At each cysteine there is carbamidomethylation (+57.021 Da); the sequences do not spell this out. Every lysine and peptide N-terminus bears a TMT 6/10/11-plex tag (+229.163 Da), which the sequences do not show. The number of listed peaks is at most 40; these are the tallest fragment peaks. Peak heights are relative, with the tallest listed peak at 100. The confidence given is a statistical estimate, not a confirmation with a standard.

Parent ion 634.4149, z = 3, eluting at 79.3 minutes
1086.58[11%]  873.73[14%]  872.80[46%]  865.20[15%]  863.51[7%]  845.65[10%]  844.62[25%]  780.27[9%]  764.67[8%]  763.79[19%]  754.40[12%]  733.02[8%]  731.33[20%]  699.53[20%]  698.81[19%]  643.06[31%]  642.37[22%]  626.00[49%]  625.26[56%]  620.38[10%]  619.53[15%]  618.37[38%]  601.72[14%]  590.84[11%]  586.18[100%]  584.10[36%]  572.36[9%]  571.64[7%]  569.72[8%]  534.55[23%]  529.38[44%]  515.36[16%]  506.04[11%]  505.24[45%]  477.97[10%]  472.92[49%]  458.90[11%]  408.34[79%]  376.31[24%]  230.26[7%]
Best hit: LKDEIILIEK
Estimated confidence: 50%
Runners-up: LKDEILLIEK (50%)
Precursor neutral mass: 1900.223 Da
Labelled peaks for the leading candidate: 376.31: y1, 408.34: b3++, 472.92: b4++, 505.24: y2, 529.38: b5++, 586.18: b6++, 601.72: y8++, 618.37: y3, 619.53: y3 isotope, 642.37: b7++, 698.81: b8++, 731.33: y4, 754.40: b9-H2O++, 763.79: b9++, 780.27: y9++, 844.62: y5, 845.65: y5 isotope, 1086.58: y7

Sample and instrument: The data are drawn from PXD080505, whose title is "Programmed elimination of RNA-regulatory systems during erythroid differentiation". The study's record names Homo sapiens and Mus musculus. Recorded for this sample: material: sorted blood reticulocytes; method: TMT multiplexed, SPS-MS3 with FAIMS; fraction: BPRP fraction 12. Proteolysis: trypsin. For these spectra the fragmentation method was CID. Fragment tolerance: 0.5 m/z.